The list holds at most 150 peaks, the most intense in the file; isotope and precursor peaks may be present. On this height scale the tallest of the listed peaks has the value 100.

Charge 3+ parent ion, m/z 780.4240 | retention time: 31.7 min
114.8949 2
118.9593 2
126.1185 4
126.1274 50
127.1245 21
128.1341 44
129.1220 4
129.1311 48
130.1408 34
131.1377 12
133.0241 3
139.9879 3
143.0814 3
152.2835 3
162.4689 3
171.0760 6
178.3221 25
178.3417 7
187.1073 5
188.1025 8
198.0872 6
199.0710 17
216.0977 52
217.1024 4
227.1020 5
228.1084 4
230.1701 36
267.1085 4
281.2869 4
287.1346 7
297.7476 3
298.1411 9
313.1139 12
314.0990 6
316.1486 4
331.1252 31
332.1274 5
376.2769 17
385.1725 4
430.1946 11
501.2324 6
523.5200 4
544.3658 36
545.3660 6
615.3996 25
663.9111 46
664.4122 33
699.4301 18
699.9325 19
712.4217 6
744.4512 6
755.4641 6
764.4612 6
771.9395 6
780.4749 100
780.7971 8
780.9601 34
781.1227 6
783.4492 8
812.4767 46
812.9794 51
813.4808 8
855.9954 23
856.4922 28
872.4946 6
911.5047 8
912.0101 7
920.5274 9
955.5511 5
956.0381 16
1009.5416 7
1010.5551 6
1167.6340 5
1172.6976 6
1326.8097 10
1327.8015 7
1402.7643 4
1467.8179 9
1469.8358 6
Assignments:
126.1185: reporter
126.1274: reporter
127.1245: reporter
128.1341: reporter
129.1311: reporter
130.1408: reporter
131.1377: reporter
188.1025: a2+
198.0872: b2-H2O+
199.0710: b2-NH3+
216.0977: b2+
217.1024: b2+ M+1
227.1020: int. PE
230.1701: intact tag
287.1346: int. AQS
298.1411: int. PEA
313.1139: b3-H2O+
314.0990: b3-NH3+
316.1486: int. TDV
331.1252: b3+
332.1274: b3+ M+1
376.2769: y1+
385.1725: int. SPEA
430.1946: b4+
501.2324: b5+
544.3658: y3+
545.3660: y3+ M+1
615.3996: y4+
663.9111: y8++
664.4122: y8++ M+1
699.4301: y9++
699.9325: y9++ M+1
712.4217: int. PK(tmt)QE
744.4512: y5+
812.4767: y11++
812.9794: y11++ M+1
813.4808: y11++ M+2
855.9954: y12++
856.4922: y12++ M+1
872.4946: y6+
911.5047: y13-NH3++
912.0101: y13-NH3++ M+1
955.5511: y14++
1326.8097: y8+
1327.8015: y8+ M+1
Likeliest peptide: NTDVAQSPEAPK(tmt)QEAPAK(tmt), very high
PTMs: a TMT 6/10/11-plex tag on K12 and a TMT 6/10/11-plex tag on K18; Theoretical neutral mass: 2338.2534 Da; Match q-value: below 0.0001; Measured neutral mass: 2338.250 Da

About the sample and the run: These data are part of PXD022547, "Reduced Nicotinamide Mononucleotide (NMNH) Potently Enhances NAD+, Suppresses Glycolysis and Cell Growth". Derived from Homo sapiens. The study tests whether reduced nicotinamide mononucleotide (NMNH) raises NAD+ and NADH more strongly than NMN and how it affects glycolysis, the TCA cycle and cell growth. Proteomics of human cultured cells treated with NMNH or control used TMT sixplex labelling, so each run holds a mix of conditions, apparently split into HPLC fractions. Experimental condition: material: cultured cells. Digest: trypsin. How were the spectra acquired? On Orbitrap Fusion Lumos, using HCD.